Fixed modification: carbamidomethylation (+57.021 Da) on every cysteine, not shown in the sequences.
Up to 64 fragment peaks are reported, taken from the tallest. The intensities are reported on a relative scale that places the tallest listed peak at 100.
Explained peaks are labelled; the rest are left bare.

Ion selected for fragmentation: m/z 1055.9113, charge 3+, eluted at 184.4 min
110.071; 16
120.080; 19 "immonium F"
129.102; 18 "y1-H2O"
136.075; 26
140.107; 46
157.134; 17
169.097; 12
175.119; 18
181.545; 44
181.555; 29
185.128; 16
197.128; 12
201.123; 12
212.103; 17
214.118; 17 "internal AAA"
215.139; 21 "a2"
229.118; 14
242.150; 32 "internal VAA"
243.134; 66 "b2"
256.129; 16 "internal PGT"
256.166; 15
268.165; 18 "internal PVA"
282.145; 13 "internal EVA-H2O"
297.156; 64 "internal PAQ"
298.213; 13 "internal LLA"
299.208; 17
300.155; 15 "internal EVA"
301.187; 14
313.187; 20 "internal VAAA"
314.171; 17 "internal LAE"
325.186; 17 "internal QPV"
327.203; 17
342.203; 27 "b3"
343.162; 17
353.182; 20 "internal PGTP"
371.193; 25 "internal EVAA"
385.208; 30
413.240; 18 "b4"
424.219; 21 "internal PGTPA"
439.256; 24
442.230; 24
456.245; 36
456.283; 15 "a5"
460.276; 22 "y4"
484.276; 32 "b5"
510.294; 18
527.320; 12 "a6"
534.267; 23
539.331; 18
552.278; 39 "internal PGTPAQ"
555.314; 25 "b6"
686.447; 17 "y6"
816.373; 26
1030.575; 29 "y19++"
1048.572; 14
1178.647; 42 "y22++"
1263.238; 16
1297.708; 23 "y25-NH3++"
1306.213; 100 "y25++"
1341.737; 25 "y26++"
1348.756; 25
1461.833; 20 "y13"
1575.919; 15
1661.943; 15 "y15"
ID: LEVAAAPGTPAQPVAMSLSADKFQVLLAELK, 0.90
Modifications: none | Chemical formula: C143H237N35O43S | Calculated monoisotopic mass: 3164.7155 Da | Mass error: -1.1 ppm | Matched intensity: 59% | Cleavages seen: 11 of 30 | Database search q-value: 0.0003 | Protein's organism: Homo sapiens

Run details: The study covers Escherichia coli and Homo sapiens. Recorded for this sample: strain: A549; material: cells; treatment: 4% formaldehyde fixation; dose: 1 mM labeling reagent; time: 30 min labeling; medium: Ham's F-12K with 10% FBS. Enzyme used for proteolysis: trypsin. Spectra were recorded on Orbitrap Eclipse using HCD fragmentation.